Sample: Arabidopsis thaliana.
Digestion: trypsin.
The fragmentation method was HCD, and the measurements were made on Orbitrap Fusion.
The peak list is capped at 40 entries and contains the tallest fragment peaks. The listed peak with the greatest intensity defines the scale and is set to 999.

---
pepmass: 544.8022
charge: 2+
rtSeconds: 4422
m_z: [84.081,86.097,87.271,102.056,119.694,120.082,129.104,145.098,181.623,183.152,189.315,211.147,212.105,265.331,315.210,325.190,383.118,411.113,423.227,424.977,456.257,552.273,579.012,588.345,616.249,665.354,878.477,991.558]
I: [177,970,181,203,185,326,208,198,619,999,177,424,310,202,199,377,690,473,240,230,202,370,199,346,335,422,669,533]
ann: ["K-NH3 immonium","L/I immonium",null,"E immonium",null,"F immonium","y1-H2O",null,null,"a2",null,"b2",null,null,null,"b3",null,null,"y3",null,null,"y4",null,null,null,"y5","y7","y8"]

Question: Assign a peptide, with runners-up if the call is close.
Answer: PLNVIEFEK
Estimated confidence: high, 99%